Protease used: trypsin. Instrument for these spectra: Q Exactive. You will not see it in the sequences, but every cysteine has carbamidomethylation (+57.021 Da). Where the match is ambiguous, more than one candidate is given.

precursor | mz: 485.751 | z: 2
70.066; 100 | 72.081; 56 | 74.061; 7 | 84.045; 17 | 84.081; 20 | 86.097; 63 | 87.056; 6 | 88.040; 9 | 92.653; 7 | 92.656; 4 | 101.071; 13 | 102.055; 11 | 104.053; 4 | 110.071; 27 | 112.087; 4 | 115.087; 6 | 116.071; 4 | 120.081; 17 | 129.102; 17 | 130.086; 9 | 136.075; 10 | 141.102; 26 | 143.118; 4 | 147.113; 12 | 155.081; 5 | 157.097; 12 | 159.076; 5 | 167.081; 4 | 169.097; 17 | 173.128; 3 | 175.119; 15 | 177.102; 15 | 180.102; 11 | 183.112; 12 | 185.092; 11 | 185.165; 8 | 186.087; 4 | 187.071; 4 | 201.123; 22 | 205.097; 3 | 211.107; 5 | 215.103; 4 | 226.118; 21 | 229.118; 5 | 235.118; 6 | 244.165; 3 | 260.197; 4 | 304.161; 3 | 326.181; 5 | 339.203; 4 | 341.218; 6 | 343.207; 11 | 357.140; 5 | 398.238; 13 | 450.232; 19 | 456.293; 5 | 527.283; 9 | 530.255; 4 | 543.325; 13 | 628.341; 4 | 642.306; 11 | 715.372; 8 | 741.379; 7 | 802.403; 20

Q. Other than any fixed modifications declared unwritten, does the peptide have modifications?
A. Modifications to report: none.

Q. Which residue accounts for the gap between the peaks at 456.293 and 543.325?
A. The difference is 87.032, which corresponds to serine (S), residue mass 87.032.

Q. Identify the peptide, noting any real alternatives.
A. APSGDSLPAR
Probability correct: 99%
Close rivals: n/a

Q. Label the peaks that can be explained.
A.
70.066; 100 P immonium | 72.081; 56 unassigned | 74.061; 7 unassigned | 84.045; 17 unassigned | 84.081; 20 unassigned | 86.097; 63 L/I immonium | 87.056; 6 unassigned | 88.040; 9 D immonium | 92.653; 7 unassigned | 92.656; 4 unassigned | 101.071; 13 unassigned | 102.055; 11 unassigned | 104.053; 4 unassigned | 110.071; 27 unassigned | 112.087; 4 R-NH3 immonium | 115.087; 6 unassigned | 116.071; 4 unassigned | 120.081; 17 unassigned | 129.102; 17 unassigned | 130.086; 9 unassigned | 136.075; 10 unassigned | 141.102; 26 a(2) | 143.118; 4 unassigned | 147.113; 12 unassigned | 155.081; 5 unassigned | 157.097; 12 unassigned | 159.076; 5 unassigned | 167.081; 4 unassigned | 169.097; 17 b(2) | 173.128; 3 unassigned | 175.119; 15 y(1) | 177.102; 15 unassigned | 180.102; 11 unassigned | 183.112; 12 unassigned | 185.092; 11 unassigned | 185.165; 8 unassigned | 186.087; 4 unassigned | 187.071; 4 unassigned | 201.123; 22 unassigned | 205.097; 3 unassigned | 211.107; 5 unassigned | 215.103; 4 unassigned | 226.118; 21 unassigned | 229.118; 5 unassigned | 235.118; 6 unassigned | 244.165; 3 unassigned | 260.197; 4 unassigned | 304.161; 3 unassigned | 326.181; 5 y(3)-NH3 | 339.203; 4 unassigned | 341.218; 6 unassigned | 343.207; 11 y(3) | 357.140; 5 internal-PSGD | 398.238; 13 unassigned | 450.232; 19 y(9) 2+ | 456.293; 5 y(4) | 527.283; 9 unassigned | 530.255; 4 unassigned | 543.325; 13 y(5) | 628.341; 4 unassigned | 642.306; 11 unassigned | 715.372; 8 y(7) | 741.379; 7 unassigned | 802.403; 20 y(8)